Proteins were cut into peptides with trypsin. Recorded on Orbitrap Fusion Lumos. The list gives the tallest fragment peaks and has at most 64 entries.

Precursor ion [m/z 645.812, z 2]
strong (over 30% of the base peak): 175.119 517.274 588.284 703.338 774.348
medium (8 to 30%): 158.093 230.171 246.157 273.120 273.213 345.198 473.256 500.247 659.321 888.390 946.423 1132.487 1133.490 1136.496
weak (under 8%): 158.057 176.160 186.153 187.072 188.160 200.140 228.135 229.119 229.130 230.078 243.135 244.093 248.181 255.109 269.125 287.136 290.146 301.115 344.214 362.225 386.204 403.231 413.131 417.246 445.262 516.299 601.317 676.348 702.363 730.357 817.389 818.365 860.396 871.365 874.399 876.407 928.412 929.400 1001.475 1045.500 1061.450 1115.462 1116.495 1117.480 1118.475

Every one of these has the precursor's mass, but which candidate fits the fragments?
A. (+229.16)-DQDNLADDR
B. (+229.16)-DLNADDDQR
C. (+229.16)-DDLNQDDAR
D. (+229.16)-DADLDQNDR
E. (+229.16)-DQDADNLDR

Answer: E
Matches among the b and y ions: 10 for A, 4 for B, 5 for C, 6 for D and 15 for E.

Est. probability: 0.99
Fragment assignments:
175.12	y1 +R
290.15	y2 +D
403.23	y3 +L
517.27	y4 +N
703.34	y6 +AD
818.37	y7 +D
946.42	y8 +Q
345.20	b1 +(+229.16)-D
473.26	b2 +Q
588.28	b3 +D
659.32	b4 +A
774.35	b5 +D
888.39	b6 +N
1001.48	b7 +L
1116.50	b8 +D
158.09	y1-NH3
273.12	y2-NH3
386.20	y3-NH3
500.25	y4-NH3
928.41	y8-H2O
929.40	y8-NH3
871.37	b6-NH3
445.26	a2
860.40	a6
187.07	int DA
200.14	int NL-CO
228.14	int NL
229.12	int LD
230.08	int DN
244.09	int QD
301.12	int ADN
230.17	cleaved tag
Apparently also in the isolation window: (+229.16)-NQEESIDAR, charge 2, m/z 645.83; its peaks: y2 246.16, b3 601.32, b4 730.36, b5 817.39, b7 1045.50